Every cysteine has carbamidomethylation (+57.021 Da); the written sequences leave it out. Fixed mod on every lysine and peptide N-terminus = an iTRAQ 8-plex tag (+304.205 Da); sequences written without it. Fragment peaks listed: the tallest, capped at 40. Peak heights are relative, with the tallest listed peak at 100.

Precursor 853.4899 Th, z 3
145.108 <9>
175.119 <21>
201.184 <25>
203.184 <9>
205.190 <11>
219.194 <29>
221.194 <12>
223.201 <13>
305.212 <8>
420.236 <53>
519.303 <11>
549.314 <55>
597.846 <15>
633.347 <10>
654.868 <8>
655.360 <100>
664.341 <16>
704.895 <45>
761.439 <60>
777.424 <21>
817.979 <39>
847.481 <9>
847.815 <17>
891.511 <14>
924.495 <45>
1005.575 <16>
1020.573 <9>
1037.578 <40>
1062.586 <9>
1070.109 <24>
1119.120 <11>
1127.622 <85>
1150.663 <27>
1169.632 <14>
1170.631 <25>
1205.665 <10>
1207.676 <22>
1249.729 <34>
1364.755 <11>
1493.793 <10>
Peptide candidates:
1) DVNKQ[Deamidated]DVLLFIDNIFR [secure]
Modified residues: deamidation on Q5; Monoisotopic mass: 2557.4365 Da; Precursor error: +4.4 ppm; Intensity explained: 73%; Backbone bonds with an ion: 15 of 15; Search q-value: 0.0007; Source protein: ATP synthase subunit beta, chloroplastic (atpB, A0T0D2); Position in protein: 246-261
Fragment matches:
- b6^2+, 655.360
- b8^2+, 761.439
- y4, 549.314
- b1, 420.236
- y7, 924.495
- b7^2+, 704.895
- y8, 1037.578
- b9^2+, 817.979
- y10, 1249.729
- y9, 1150.663
- y15^2+, 1070.109
- y1, 175.119
- y6, 777.424
- precursor-NH3^3+, 847.815
- y5, 664.341
- b12^2+, 1005.575
- b5^2+, 597.846
- b10^2+, 891.511
- b2, 519.303
- b14^2+, 1119.120
- y11, 1364.755
- b3, 633.347
- y12, 1493.793
- b13^2+, 1062.586
- y14^2+, 1020.573
- precursor-H2O^3+, 847.481
- whole tag, 305.212

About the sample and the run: The sample material stems from Phaeodactylum tricornutum. Sample details: material: cells. The enzyme used for digestion was trypsin. For these measurements the instrument was LTQ Orbitrap Velos.